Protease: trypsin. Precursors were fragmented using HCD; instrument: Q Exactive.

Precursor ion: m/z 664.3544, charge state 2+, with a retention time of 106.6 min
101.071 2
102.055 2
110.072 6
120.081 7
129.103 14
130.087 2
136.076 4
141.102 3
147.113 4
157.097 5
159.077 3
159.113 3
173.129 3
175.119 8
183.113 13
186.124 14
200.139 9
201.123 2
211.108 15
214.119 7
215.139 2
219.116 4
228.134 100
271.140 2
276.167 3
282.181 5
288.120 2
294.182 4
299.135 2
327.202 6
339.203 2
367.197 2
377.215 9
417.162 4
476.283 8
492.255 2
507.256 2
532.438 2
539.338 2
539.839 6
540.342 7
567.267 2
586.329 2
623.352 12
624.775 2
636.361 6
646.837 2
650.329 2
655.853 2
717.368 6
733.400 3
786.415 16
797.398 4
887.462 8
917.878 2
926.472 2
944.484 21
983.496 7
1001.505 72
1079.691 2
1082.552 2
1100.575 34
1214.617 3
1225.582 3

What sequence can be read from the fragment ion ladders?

The precursor ion (m/z 664.3544, charge 2+) has a neutral mass of 1326.694 Da.

y ladder, read from the C-terminal end, beginning with water plus a proton (19.018):
y1 175.119: +156.101 = R
y2 276.167: +101.048 = T
y3 377.215: +101.048 = T
y4 476.283: +99.068 = V
y5 623.352: +147.069 = F
y6 786.415: +163.063 = Y
y7 887.462: +101.047 = T
y8 944.484: +57.022 = G
y9 1001.505: +57.021 = G
y10 1100.575: +99.070 = V
y11 1214.617: +114.042 = N
Delta mass, final y ion to intact peptide (MH+): 113.08 = L/I

Here is the b series, read from the N-terminus and starting from a proton (1.007):
b2 228.134: +227.127 = possibly A + R, or L/I + N, or Q + V (order not shown)
b3 327.202: +99.068 = V

The match is LNVGGTYFVTTR (calculated mass 1326.693 Da). The masses do not tell L from I, so that choice is not read from the ladders.

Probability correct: 99%
What each peak is:
  120.081 F immonium
  129.103 int. VG-CO
  136.076 Y immonium
  157.097 int. VG
  159.077 int. GT
  173.129 int. VT-CO
  175.119 y1+
  183.113 int. VT-H2O
  186.124 int. NV-CO
  200.139 a2+
  201.123 int. VT
  211.108 b2-NH3+
  214.119 int. NV
  228.134 b2+
  271.140 int. NVG
  276.167 y2+
  327.202 b3+
  367.197 b4-NH3+
  377.215 y3+
  476.283 y4+
  492.255 y9-H2O++
  623.352 y5+
  786.415 y6+
  887.462 y7+
  926.472 y8-H2O+
  944.484 y8+
  983.496 y9-H2O+
  1001.505 y9+
  1100.575 y10+
  1214.617 y11+